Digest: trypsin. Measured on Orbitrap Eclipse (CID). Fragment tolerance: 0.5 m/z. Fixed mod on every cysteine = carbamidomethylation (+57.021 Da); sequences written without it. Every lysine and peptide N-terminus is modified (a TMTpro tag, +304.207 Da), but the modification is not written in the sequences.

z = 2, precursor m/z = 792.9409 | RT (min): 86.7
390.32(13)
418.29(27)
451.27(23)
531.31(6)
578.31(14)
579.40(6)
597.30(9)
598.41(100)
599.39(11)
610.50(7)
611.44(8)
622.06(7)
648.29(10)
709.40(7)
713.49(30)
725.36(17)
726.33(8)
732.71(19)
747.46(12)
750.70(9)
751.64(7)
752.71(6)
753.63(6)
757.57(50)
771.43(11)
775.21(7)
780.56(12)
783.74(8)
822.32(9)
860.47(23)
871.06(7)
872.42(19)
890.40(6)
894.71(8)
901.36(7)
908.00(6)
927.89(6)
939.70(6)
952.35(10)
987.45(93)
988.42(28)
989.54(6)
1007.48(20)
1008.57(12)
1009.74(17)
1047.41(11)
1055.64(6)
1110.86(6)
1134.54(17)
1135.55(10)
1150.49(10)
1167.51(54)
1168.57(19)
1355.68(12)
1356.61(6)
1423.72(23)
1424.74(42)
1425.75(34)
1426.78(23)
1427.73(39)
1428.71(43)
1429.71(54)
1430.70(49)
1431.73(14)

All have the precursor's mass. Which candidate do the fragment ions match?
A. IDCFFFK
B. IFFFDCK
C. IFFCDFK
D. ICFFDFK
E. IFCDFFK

ICFFDFK (D). Count the b and y ions that match: 6 for A, 6 for B, 8 for C, 12 for D and 8 for E.

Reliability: very strong
Marked peaks: 390.32: a1; 418.29: b1; 451.27: y1; 578.31: b2; 579.40: b2 isotope; 598.41: y2; 599.39: y2 isotope; 713.49: y3; 725.36: b3; 726.33: b3 isotope; 783.74: p-H2O++; 860.47: y4; 872.42: b4; 987.45: b5; 988.42: b5 isotope; 1007.48: y5; 1008.57: y5 isotope; 1134.54: b6; 1135.55: b6 isotope; 1150.49: y6-NH3; 1167.51: y6; 1168.57: y6 isotope